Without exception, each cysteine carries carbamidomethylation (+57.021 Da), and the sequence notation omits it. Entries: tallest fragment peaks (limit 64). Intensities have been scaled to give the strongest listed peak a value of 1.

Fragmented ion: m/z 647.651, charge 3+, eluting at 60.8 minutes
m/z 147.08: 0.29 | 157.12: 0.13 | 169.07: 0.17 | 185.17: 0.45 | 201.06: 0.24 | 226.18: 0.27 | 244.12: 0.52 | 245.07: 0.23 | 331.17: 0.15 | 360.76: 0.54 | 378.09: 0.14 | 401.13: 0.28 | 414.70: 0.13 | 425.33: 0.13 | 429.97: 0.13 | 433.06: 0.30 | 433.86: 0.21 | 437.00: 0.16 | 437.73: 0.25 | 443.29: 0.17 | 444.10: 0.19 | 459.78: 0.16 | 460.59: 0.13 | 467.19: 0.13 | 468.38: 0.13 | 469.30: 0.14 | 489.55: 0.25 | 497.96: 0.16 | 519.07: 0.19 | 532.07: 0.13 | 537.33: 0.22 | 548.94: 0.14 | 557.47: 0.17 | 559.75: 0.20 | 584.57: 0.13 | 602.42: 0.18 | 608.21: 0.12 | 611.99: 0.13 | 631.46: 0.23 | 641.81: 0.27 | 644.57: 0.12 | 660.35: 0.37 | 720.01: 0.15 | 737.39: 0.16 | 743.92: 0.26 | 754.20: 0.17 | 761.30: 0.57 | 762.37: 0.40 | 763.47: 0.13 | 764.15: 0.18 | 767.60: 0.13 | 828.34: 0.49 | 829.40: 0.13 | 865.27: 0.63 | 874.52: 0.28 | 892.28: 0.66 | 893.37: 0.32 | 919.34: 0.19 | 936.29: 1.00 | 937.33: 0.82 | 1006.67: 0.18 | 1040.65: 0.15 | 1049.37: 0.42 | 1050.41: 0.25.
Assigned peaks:
936.29,b9
892.28,y8
865.27,b8
761.30,y7
244.12,y2
828.34,y15(2+)
1049.37,b10
660.35,y6
893.37,y8 isotope
433.06,b8(2+)
147.08,y1
1050.41,b10 isotope
444.10,y4
459.78,b9-H2O(2+)
608.21,b6
Interpretation: DNGHIAEQAIMTTDTVPK
ID confidence: 0.99
PTMs: none | Chemical formula: C81H133N23O30S | Calculated monoisotopic mass: 1939.9309 Da | Matched intensity: 38% | From protein: Arginine biosynthesis bifunctional protein ArgJ (argJ, D6GTX8) | Protein positions: 145-162 | Species: Filifactor alocis

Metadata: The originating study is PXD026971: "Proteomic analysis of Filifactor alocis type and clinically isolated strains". Sample organism: Filifactor alocis. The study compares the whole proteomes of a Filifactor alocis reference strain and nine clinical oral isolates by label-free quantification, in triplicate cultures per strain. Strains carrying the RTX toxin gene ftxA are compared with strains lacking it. Protease: trypsin. Spectra were acquired by HCD fragmentation; the instrument was Orbitrap Fusion. Fragment tolerance: 0.5 m/z.